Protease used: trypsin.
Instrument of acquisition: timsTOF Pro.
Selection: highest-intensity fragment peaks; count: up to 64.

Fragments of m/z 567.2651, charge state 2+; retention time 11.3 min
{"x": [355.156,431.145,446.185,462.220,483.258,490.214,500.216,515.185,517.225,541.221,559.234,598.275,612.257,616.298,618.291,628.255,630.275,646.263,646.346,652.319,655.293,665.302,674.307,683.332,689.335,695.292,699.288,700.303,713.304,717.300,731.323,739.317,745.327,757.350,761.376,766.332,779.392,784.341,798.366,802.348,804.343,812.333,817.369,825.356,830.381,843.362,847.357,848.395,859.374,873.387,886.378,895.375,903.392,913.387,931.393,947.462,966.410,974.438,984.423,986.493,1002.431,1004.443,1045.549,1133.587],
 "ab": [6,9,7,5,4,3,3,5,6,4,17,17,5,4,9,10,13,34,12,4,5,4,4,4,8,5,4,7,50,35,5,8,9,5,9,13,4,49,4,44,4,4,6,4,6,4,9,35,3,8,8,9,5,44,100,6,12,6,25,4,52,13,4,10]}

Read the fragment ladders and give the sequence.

The neutral mass is 1132.516 Da for the 2+ precursor at m/z 567.2651.

The y-ion series, read from the C-terminus, with a start of 19.018 (water plus a proton):
y(n) 761.376: +742.358 = a gap that this step does not resolve
y(n) 848.395: +87.019 = S
y(n) 947.462: +99.067 = V
From the final y ion to the whole peptide (MH+): 186.06 = possibly W, or A + D, or E + G

b ladder as read from the N-terminus, with a proton (1.007) as the base:
b(n) 616.298: +615.291 = a gap that this step does not resolve
b(n) 731.323: +115.025 = D
b(n) 802.348: +71.025 = A
b(n) 931.393: +129.045 = E
b(n) 1002.431: +71.038 = A
Step from the last b ion to MH+ less water: 113.08 = L/I

From b 616.298, y 761.376 and the neutral mass: 243.14 = possibly R + S

Combined: [186.06]VS[243.14]DAEAL. These steps give only the mass of each gap. L is written for L/I.

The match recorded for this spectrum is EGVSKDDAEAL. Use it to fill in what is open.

186.06 = EG (calculated 186.064)
243.14 = KD (calculated 243.122)
Calculated mass 1132.525 Da; observed 1132.516 Da.

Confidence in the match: secure
Identified fragments: 761.376 -> y7 | 848.395 -> y8 | 947.462 -> y9 | 616.298 -> b6 | 731.323 -> b7 | 802.348 -> b8 | 931.393 -> b9 | 1002.431 -> b10 | 830.381 -> y8-H2O | 986.493 -> y10-H2O | 355.156 -> b4-H2O | 483.258 -> b5-H2O | 598.275 -> b6-H2O | 713.304 -> b7-H2O | 784.341 -> b8-H2O | 913.387 -> b9-H2O | 984.423 -> b10-H2O | 974.438 -> a10 | 446.185 -> int(SKDD)